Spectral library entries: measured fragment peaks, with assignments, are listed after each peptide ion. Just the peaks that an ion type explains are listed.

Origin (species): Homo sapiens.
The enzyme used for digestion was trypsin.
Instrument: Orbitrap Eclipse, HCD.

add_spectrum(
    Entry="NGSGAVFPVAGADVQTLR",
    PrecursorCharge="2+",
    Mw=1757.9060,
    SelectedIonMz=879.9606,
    mz=[1126.625, 1273.691, 930.502, 370.139, 616.376, 859.470, 469.207, 1372.756, 175.118, 120.080, 1029.577, 511.252, 387.165, 369.157, 468.225, 486.234, 172.071, 731.412, 563.805, 197.128, 169.134, 216.098, 299.099, 615.288, 1109.579, 1108.622, 298.116, 268.165, 637.346, 344.197, 259.101, 273.119],
    intensity=[999, 500, 186, 181, 166, 129, 117, 114, 76, 74, 65, 63, 62, 56, 50, 48, 44, 43, 41, 37, 36, 32, 32, 31, 29, 29, 28, 27, 25, 23, 23, 23],
    label=["y11", "y12", "y9", "b5-NH3", "y5", "y8", "b6-NH3", "y13", "y1", "Imm-F", "y10", "int. PVAGAD", "b5", "b5-H2O", "b6-H2O", "b6", "b2", "y6", "y11++", "int. PV", "int. PV-CO", "int. SGA", "b4-NH3", "b7-H2O", "y11-NH3", "y11-H2O", "b4-H2O", "int. PVA", "y12++", "int. VFP", "b3", "int. GSGA"]
)
Estimated confidence: 99%

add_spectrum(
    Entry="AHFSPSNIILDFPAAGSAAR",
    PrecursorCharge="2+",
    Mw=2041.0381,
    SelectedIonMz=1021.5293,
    mz=[209.102, 847.439, 356.171, 1599.826, 1188.619, 700.374, 1075.548, 962.472, 1833.934, 175.118, 443.200, 181.106, 120.080, 854.416, 425.191, 299.135, 338.161, 461.253, 387.201, 297.154, 285.135, 444.213, 202.083],
    intensity=[999, 830, 606, 550, 364, 336, 320, 264, 218, 212, 202, 142, 108, 105, 98, 91, 89, 88, 81, 79, 77, 75, 72],
    label=["b2", "y9", "b3", "y16", "y12", "y8", "y11", "y10", "y18", "y1", "b4", "a2", "Imm-F", "b8", "b4-H2O", "int. PSN", "b3-H2O", "y5", "y4-NH3", "int. PAAG", "int. HF", "y5-NH3", "int. SN"]
)
Estimated confidence: 99%